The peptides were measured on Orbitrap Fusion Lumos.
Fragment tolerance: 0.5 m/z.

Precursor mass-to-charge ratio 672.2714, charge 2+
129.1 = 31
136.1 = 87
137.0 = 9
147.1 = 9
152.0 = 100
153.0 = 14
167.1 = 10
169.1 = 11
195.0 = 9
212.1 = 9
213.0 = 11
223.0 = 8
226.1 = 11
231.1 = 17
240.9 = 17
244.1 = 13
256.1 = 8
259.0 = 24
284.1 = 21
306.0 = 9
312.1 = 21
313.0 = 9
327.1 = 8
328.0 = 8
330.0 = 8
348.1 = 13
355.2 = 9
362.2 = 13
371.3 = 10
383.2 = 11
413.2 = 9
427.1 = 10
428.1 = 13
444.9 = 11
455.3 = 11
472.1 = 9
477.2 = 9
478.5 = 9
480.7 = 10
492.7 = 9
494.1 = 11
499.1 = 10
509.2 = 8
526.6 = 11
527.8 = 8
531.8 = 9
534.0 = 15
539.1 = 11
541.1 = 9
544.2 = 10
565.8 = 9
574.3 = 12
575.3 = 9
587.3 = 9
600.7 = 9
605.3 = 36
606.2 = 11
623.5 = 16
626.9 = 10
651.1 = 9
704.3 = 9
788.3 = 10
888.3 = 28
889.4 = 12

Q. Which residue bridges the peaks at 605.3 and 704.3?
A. Subtraction gives 99.0, which matches the residue mass of valine (V) (99.1).

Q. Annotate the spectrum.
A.
ion	m/z
y1	147.1
y3	362.2
y4	477.2
y6	605.3
y7	704.3
b2	259.0
y1-18	129.1
y2-17	244.1
y9-98	888.3
b2-18	240.9
b4-18	455.3
a2	231.1
a3	330.0
precursor-98^2	623.5
y6 iso1	606.2
y9-98 iso1	889.4

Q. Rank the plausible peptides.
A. EEVDS(ph)VAGDTNK
Estimated confidence: 0.99

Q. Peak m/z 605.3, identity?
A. m/z 605.3 represents y6, namely the last 6 residues (AGDTNK), charge 1+.

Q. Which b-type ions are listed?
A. b2.